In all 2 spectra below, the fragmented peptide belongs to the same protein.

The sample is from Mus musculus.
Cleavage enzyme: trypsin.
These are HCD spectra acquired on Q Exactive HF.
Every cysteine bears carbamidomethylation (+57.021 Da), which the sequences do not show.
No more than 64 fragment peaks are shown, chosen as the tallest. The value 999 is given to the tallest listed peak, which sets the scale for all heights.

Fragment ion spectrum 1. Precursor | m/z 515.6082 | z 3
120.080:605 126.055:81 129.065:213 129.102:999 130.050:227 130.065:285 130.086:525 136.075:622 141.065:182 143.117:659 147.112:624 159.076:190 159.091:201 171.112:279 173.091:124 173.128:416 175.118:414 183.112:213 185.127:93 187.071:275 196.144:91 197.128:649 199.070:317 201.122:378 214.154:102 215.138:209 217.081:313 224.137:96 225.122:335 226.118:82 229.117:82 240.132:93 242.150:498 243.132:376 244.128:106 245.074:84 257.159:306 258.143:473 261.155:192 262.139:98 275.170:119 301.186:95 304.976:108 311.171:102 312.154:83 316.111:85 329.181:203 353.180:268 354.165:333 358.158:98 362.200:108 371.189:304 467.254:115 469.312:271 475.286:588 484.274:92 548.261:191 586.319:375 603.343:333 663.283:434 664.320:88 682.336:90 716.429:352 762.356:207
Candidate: QLELESELQSLQK (almost certain)
Annotation: 129.102 is y1-H2O; 130.086 is y1-NH3; 147.112 is y1; 214.154 is a2; 224.137 is b2-H2O; 225.122 is b2-NH3; 242.150 is b2; 257.159 is y2-H2O; 258.143 is y2-NH3; 275.170 is y2; 311.171 is int(LQS-H2O); 329.181 is int(LQS); 353.180 is b3-H2O; 354.165 is b3-NH3; 371.189 is b3; 467.254 is b4-NH3; 475.286 is y4; 484.274 is b4; 586.319 is y5-NH3; 603.343 is y5; 682.336 is b6-H2O; 716.429 is y6

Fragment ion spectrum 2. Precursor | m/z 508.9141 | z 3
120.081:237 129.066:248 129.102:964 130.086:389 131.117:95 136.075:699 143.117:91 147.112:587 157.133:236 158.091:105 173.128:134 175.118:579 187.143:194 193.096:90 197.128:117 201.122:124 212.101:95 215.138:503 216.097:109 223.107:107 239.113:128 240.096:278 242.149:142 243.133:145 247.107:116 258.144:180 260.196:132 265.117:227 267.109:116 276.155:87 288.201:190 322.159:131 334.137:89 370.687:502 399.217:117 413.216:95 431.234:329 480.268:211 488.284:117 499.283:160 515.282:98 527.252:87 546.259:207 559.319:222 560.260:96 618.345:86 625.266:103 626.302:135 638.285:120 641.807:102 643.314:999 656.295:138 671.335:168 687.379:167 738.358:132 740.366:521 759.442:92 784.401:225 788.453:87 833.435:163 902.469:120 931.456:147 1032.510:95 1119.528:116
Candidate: LEYSTFKENHEK (almost certain)
Annotation: 120.081 is imm(F); 129.102 is y1-H2O; 130.086 is y1-NH3; 136.075 is imm(Y); 147.112 is y1; 215.138 is a2; 243.133 is b2; 258.144 is y2-H2O; 276.155 is y2; 413.216 is y3; 527.252 is y4; 638.285 is y5-H2O; 641.807 is y10²⁺; 656.295 is y5; 784.401 is y6; 931.456 is y7; 1032.510 is y8; 1119.528 is y9

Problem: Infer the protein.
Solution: Kinesin-like protein KIF15 (Kif15, Q6P9L6).

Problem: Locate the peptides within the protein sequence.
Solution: QLELESELQSLQK (613-625), LEYSTFKENHEK (819-830).

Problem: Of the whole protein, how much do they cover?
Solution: They account for 25 of the protein's 1387 residues (2%).